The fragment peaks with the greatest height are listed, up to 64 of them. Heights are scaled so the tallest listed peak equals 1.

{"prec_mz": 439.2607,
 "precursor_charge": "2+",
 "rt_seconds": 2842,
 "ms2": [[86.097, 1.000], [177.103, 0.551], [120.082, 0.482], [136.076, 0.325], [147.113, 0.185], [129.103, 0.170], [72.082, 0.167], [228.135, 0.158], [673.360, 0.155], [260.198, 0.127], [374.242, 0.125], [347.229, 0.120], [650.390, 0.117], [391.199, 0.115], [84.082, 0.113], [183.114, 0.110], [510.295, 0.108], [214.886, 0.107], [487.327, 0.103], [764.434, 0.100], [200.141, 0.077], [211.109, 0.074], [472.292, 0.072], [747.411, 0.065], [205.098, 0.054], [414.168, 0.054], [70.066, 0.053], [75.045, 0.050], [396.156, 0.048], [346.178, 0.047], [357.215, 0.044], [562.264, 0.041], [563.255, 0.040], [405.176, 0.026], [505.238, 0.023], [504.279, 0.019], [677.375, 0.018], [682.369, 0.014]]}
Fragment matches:
- y1+ +K, 147.113
- y2+ +I, 260.198
- y3+ +N, 374.242
- y4+ +I, 487.327
- y5+ +Y, 650.390
- y6+ +N, 764.434
- b2+ +IN, 228.135
- b3+ +Y, 391.199
- b4+ +I, 504.279
- y1-H2O+, 129.103
- y3-NH3+, 357.215
- y6-NH3+, 747.411
- b2-NH3+, 211.109
- a2+, 200.141
- immonium K-NH3, 84.082
- immonium L/I, 86.097
- immonium Y, 136.076
Match: INYINIK
Chance of being right: 80%
Also possible: INYINLK [5%]; LNYLNIK [5%]; INYLNIK [5%]

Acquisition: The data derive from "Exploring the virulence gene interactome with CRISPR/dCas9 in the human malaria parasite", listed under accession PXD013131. Species of origin: Plasmodium falciparum 3D7. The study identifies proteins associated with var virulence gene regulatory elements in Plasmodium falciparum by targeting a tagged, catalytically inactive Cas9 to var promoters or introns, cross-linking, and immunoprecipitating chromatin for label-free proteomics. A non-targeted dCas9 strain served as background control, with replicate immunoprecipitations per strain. The sample: strain: 3D7. The protein sample was treated with trypsin for digestion. Fragment spectra were generated by HCD and measured on Q Exactive HF-X.